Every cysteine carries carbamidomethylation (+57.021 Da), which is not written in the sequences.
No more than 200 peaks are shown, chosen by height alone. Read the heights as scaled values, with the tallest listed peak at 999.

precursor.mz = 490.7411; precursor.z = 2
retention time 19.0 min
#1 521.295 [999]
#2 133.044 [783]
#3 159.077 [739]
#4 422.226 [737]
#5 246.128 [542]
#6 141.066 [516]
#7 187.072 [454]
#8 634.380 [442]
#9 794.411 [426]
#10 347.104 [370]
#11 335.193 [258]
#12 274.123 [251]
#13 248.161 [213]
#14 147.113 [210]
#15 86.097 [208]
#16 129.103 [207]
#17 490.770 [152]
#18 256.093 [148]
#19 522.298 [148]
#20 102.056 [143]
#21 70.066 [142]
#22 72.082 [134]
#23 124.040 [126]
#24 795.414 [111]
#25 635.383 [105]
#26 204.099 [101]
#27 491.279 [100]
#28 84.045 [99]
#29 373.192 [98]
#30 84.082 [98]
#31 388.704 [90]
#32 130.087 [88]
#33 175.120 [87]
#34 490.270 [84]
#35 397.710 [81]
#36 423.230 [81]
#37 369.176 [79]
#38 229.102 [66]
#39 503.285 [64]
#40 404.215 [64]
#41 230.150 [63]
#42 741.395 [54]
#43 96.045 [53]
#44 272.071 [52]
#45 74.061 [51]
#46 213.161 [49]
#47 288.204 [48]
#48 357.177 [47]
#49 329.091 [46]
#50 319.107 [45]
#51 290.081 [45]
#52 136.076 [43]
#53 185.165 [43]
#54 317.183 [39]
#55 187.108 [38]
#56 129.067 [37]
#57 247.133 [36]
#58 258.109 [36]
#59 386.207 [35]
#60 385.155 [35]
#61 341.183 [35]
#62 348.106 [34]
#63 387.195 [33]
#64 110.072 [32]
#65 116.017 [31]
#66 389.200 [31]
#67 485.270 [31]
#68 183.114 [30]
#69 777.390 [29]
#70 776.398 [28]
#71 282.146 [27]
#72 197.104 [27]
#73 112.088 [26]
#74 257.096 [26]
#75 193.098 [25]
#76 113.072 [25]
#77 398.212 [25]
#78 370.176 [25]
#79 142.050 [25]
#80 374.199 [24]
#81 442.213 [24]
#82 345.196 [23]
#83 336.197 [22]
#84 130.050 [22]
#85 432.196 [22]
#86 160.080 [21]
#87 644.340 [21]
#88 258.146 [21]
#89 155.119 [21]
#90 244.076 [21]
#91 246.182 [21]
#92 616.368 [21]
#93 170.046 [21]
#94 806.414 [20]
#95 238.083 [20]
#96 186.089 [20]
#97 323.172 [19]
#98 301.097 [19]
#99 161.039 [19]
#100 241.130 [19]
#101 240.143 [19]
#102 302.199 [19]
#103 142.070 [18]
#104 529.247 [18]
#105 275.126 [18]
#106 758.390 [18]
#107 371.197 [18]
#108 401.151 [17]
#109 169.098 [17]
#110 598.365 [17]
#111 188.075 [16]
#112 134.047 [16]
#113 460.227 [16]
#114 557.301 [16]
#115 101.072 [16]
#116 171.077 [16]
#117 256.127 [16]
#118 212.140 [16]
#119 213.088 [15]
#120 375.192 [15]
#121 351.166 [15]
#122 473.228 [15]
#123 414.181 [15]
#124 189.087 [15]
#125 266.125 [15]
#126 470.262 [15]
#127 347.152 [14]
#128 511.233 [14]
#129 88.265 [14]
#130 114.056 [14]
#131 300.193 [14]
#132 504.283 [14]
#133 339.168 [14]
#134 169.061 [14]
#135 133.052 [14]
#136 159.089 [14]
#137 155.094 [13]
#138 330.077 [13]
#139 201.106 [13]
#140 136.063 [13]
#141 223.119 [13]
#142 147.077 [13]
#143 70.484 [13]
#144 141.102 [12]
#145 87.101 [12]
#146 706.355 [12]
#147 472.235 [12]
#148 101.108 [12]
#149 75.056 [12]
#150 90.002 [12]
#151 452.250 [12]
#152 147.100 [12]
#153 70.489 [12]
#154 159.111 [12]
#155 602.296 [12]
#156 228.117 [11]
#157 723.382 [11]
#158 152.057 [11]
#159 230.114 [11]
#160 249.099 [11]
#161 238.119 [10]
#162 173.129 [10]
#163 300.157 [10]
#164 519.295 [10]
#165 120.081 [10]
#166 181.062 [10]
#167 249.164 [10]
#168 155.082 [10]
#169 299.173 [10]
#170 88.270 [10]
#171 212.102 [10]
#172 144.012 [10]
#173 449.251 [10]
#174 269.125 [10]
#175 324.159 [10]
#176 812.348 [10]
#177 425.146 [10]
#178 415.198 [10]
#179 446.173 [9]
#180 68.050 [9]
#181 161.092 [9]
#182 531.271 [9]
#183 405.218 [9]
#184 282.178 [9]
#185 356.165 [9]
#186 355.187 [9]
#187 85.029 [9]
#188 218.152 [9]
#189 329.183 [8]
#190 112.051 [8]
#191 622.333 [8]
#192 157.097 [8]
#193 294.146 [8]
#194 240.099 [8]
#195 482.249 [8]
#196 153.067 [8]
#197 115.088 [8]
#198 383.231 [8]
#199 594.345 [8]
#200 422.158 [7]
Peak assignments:
72.082  immonium V
74.061  immonium T
84.045  immonium E-H2O
84.082  immonium K-NH3
86.097  immonium L/I
87.101  immonium L/I M+1
101.108  immonium K
102.056  immonium E
129.103  y1-H2O
130.087  y1-NH3
133.044  immonium C(cam)
134.047  immonium C(cam) M+1
147.113  y1
159.077  a2
160.080  a2 M+1
161.092  internal ST-CO
169.061  b2-H2O
169.098  internal VS-H2O
171.077  internal ST-H2O
185.165  internal IV-CO
187.072  b2
187.108  internal VS
188.075  b2 M+1
189.087  internal ST
213.161  internal IV
230.150  y2-H2O
246.128  internal CI-CO
247.133  internal CI-CO M+1
248.161  y2
249.164  y2 M+1
272.071  internal EC-H2O
274.123  internal CI
275.126  internal CI M+1
290.081  internal EC
300.193  internal IVS
317.183  y3-H2O
319.107  a3
329.091  b3-H2O
335.193  y3
336.197  y3 M+1
347.104  b3
348.106  b3 M+1
373.192  internal CIV
375.192  internal VSST
388.704  y7-H2O²⁺
389.200  y7-NH3²⁺
397.710  y7²⁺
398.212  y7²⁺ M+1
404.215  y4-H2O
405.218  y4-H2O M+1
422.226  y4
423.230  y4 M+1
460.227  internal CIVS
503.285  y5-H2O
504.283  y5-H2O M+1
521.295  y5
522.298  y5 M+1
616.368  y6-H2O
634.380  y6
635.383  y6 M+1
776.398  y7-H2O
777.390  y7-NH3
794.411  y7
795.414  y7 M+1
Interpretation: GECIVSSTK
Reliability: 99%
Formula: C39H69N11O16S
Precursor error: +3.3 ppm
Explained intensity: 71%
Bonds covered: 7 of 8
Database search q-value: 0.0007
Measured neutral mass: 979.468 Da
Residues whose order the peaks leave open: G1-E2

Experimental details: The sample was sourced from Ursus arctos arctos. Protease for the digest: trypsin. Instrument used: Q Exactive HF. Fragmentation used: HCD.